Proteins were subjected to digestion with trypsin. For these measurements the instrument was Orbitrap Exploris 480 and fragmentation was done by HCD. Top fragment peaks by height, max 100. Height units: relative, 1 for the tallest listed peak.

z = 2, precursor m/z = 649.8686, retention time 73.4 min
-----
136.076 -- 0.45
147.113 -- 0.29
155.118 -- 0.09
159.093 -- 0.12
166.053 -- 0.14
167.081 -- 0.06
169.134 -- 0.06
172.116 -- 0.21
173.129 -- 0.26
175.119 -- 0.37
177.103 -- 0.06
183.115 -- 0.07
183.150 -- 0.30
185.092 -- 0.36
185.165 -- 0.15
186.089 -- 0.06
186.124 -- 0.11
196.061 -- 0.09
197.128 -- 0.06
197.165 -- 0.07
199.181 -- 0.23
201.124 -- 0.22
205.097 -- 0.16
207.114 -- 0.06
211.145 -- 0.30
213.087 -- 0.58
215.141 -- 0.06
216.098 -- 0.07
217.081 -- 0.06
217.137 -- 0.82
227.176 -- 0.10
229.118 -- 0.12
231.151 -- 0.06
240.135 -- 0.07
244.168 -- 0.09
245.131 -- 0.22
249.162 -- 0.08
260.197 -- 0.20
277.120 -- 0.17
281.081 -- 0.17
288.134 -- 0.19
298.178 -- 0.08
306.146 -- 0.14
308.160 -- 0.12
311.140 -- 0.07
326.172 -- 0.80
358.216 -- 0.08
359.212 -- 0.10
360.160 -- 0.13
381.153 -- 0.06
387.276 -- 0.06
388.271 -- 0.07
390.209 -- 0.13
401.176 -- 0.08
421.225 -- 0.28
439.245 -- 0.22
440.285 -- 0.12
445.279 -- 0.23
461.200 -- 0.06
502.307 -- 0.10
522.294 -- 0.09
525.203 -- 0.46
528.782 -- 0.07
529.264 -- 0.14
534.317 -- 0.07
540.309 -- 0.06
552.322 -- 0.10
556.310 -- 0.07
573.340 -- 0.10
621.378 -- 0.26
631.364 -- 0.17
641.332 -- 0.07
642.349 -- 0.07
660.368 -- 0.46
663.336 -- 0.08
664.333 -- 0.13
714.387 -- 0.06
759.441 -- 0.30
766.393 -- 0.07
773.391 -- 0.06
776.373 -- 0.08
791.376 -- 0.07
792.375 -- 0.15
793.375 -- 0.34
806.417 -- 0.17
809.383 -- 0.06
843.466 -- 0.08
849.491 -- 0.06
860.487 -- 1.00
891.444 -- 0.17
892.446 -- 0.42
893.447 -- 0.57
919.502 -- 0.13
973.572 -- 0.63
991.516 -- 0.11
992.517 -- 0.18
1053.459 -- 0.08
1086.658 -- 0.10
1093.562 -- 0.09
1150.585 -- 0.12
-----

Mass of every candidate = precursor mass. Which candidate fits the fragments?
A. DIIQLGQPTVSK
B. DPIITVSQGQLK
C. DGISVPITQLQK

The peptide is DPIITVSQGQLK (B).

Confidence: 0.99
Peaks accounted for: 147.113 y1; 185.092 a2; 213.087 b2; 260.197 y2; 298.178 a3; 308.160 b3-H2O; 326.172 b3; 401.176 int(SQGQ); 445.279 y4; 522.294 b5-H2O; 540.309 b5; 556.310 y5-NH3; 573.340 y5; 660.368 y6; 759.441 y7; 843.466 y8-NH3; 860.487 y8; 973.572 y9; 1086.658 y10